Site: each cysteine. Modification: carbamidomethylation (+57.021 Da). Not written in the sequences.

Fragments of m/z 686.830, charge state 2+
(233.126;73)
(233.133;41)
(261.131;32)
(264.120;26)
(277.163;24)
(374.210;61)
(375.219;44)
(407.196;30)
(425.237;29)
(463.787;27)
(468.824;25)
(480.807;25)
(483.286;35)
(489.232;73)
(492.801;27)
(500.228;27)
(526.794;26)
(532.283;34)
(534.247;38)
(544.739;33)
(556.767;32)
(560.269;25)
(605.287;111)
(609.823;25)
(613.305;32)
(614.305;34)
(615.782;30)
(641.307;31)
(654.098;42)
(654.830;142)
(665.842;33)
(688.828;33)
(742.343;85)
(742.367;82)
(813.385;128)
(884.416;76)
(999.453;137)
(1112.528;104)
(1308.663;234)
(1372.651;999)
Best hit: M[Oxidation]LIDAAHAEETR (99%)
Chemical formula: C56H93N17O21S
Calculated mass: 1371.6453 Da
Explained intensity: 70%
Backbone bonds with an ion: 8 of 11
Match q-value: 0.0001
Taxon: Caulobacter vibrioides
Residues the ladder does not order: E9-R12
Peak identities:
(233.126;73) "?"
(233.133;41) "a(2)"
(261.131;32) "b(2)"
(264.120;26) "?"
(277.163;24) "?"
(374.210;61) "b(3)"
(375.219;44) "?"
(407.196;30) "y(7)^2"
(425.237;29) "b(4)-CH4SO"
(463.787;27) "?"
(468.824;25) "?"
(480.807;25) "?"
(483.286;35) "?"
(489.232;73) "b(4)"
(492.801;27) "?"
(500.228;27) "y(9)^2"
(526.794;26) "?"
(532.283;34) "?"
(534.247;38) "y(4)"
(544.739;33) "?"
(556.767;32) "y(10)^2"
(560.269;25) "b(5)"
(605.287;111) "y(5)"
(609.823;25) "?"
(613.305;32) "y(11)^2"
(614.305;34) "?"
(615.782;30) "?"
(641.307;31) "?"
(654.098;42) "?"
(654.830;142) "parent-CH4SO^2"
(665.842;33) "?"
(688.828;33) "?"
(742.343;85) "y(6)"
(742.367;82) "?"
(813.385;128) "y(7)"
(884.416;76) "y(8)"
(999.453;137) "y(9)"
(1112.528;104) "y(10)"
(1308.663;234) "?"
(1372.651;999) "parent"

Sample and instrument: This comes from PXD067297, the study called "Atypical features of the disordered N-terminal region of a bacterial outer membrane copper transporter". Taxon: Caulobacter vibrioides NA1000. Sample conditions: strain: NA1000; medium: PYE. The digestion used trypsin. For these measurements the instrument was timsTOF Pro.